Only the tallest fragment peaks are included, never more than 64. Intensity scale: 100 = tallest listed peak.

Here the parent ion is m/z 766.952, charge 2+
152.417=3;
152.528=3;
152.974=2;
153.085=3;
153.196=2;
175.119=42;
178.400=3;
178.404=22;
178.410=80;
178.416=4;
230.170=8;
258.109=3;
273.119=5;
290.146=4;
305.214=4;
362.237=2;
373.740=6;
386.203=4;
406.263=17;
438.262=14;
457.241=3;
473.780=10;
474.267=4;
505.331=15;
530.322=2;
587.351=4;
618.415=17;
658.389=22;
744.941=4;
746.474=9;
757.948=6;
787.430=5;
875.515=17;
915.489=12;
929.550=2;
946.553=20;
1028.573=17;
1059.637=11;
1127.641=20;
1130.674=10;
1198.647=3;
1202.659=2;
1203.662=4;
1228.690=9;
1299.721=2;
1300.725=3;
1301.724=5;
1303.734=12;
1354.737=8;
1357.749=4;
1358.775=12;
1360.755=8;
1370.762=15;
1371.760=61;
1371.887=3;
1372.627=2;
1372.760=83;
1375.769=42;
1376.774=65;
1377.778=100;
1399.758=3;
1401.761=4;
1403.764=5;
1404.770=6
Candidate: (+304.21)-TVIQEALALDR
How sure: 0.99
PTMs: a TMTpro tag on the N-terminus
Formula: C61[13C]7H118N16[15N]2O21
Monoisotopic mass: 1531.8894 Da
Neutral mass: 1531.889 Da
Order taken from the database: none
Fragment assignments: 175.12 [y1] | 273.12 [y2-17] | 290.15 [y2] | 305.21 [cleaved tag] | 386.20 [y3-17] | 406.26 [b1] | 457.24 [y4-17] | 474.27 [y4] | 505.33 [b2] | 587.35 [y5] | 618.42 [b3] | 658.39 [y6] | 746.47 [b4] | 757.95 [precursor-18^2] | 787.43 [y7] | 875.52 [b5] | 915.49 [y8] | 946.55 [b6] | 1028.57 [y9] | 1059.64 [b7] | 1127.64 [y10] | 1130.67 [b8] | 1358.78 [b10]

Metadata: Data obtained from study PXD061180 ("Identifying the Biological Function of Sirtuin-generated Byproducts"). Organism: Homo sapiens. Sample conditions: strain: HCT116; material: cell lysate; extract: soluble fraction after 48-58 °C heat gradient; multiplexed treatments: water control, O-acetyl-ADP-ribose, ADP-ribose, nicotinamide, NAD, AMP (1 mM each). Proteins were digested with trypsin. The instrument in this experiment was Orbitrap Fusion Lumos; ions were fragmented by HCD.